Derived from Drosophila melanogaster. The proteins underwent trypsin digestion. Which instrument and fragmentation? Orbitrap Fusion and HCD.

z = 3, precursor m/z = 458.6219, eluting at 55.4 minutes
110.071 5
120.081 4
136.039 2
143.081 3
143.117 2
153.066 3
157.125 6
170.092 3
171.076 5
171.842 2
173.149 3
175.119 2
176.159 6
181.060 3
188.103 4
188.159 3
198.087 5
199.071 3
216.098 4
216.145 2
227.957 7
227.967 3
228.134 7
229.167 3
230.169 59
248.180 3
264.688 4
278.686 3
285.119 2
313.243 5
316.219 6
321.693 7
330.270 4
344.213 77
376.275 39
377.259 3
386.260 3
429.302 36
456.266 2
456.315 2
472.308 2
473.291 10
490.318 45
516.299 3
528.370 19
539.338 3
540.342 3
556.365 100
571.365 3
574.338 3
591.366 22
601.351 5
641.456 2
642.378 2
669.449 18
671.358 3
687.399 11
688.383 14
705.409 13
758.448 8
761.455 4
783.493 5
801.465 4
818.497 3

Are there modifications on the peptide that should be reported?
Yes: a TMT 6/10/11-plex tag on the N-terminus and a TMT 6/10/11-plex tag on K8.

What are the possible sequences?
#1 [TMT6plex]-NLVINTNK[TMT6plex], almost certain

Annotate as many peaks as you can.
188.10 is NT-CO internal | 198.09 is NT-H2O internal | 216.10 is NT internal | 228.13 is IN internal | 230.17 is intact tag | 316.22 is a1 | 344.21 is b1 | 376.28 is y1 | 429.30 is a2 | 472.31 is y2-H2O | 473.29 is y2-NH3 | 490.32 is y2 | 528.37 is a3 | 539.34 is b3-NH3 | 556.37 is b3 | 574.34 is y3-NH3 | 591.37 is y3 | 641.46 is a4 | 669.45 is b4 | 687.40 is y4-H2O | 688.38 is y4-NH3 | 705.41 is y4 | 783.49 is b5 | 801.47 is y5-NH3 | 818.50 is y5

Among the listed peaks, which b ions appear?
b1, b3, b4 and b5.

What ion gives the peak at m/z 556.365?
The peak at m/z 556.365 belongs to b3, i.e. the first 3 residues (NLV), charge 1+.

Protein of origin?
Papilin (Ppn, Q868Z9), residues 2559 to 2566 (shared; other genes: 1).

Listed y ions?
y1, y2, y3, y4 and y5.